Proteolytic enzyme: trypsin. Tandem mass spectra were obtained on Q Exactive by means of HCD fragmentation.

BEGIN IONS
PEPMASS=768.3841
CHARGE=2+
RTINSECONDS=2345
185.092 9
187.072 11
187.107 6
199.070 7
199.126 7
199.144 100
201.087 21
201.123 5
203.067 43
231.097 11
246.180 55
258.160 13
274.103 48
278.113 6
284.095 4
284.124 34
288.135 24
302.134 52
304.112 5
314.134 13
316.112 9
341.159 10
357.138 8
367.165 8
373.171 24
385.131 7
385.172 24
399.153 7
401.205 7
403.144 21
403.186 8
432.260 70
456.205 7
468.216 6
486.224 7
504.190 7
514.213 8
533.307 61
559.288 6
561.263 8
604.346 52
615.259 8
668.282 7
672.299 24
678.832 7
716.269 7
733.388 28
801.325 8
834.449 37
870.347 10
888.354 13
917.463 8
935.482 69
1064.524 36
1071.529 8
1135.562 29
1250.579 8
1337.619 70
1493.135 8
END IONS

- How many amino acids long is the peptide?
  Residue count: 14.

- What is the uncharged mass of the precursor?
  That works out to 1534.754 Da: (m/z − 1.00728) × 2.

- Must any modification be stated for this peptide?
  Nope.

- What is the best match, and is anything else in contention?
  VVSDAETTEATWVK (99%)

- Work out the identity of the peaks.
    246.180 y2
  432.260 y3
  533.307 y4
  604.346 y5
  733.388 y6
  935.482 y8
  1064.524 y9
  1135.562 y10
  1250.579 y11
  1337.619 y12
  199.144 b2
  401.205 b4
  917.463 y8-H2O
  187.072 DA internal
  187.107 VS internal
  201.087 AE internal
  203.067 SD internal
  231.097 ET internal
  274.103 SDA internal
  284.124 VSD-H2O internal
  288.135 TW internal
  302.134 VSD internal
  316.112 DAE internal
  373.171 VSDA internal
  403.144 SDAE internal